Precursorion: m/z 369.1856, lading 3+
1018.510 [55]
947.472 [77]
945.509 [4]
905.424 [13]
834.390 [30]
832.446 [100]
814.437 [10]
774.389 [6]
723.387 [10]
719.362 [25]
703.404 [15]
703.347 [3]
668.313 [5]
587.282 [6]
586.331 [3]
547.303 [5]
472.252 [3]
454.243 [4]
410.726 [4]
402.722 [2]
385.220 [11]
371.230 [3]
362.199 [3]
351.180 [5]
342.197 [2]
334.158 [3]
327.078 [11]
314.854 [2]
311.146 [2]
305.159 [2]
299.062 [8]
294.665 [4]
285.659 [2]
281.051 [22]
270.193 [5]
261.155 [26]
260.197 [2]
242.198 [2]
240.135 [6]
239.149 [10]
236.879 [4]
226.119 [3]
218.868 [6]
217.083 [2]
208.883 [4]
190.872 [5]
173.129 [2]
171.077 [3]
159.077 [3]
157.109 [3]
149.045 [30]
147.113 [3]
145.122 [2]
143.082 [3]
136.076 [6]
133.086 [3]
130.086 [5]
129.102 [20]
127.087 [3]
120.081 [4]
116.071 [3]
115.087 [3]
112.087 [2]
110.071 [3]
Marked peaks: 112.087: immonium R-NH3 | 159.077: b2 | 547.303: y4 | 703.404: y5 | 814.437: y6-H2O | 832.446: y6 | 947.472: y7 | 1018.510: y8
Candidate peptides:
1) SADERQRML 0.99
Mods: none; Elemental formula: C43H76N16O16S; Monoisotopic mass: 1104.5346 Da; Intensity explained: 42%; Backbone bonds with an ion: 5 of 8; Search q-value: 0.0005; From protein: E3 ubiquitin-protein ligase AMFR (AMFR, Q9UKV5); Position in protein: 574-582; Neutral mass: 1104.535 Da
Another precursor seems to contribute: RLDSDEQKI, 3+, precursor 368.53. Ions: 260.197: y2 | 270.193: b2 | 385.220: b3 | 472.252: b4 | 587.282: b5 | 719.362: y6 | 834.390: y7

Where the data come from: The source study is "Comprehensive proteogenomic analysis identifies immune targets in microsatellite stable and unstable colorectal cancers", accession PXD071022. Derived from Homo sapiens. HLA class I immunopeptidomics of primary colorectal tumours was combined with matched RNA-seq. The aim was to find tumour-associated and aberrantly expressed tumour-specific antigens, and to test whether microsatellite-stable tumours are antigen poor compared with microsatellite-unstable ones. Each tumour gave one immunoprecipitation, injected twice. Sample details: material: primary tumor tissue (colon); clinical group: gastrointestinal stromal tumor; extract: HLA class I peptides (W6/32 immunoprecipitation). Protease treatment was omitted before the peptides were measured. Measured on Orbitrap Ascend.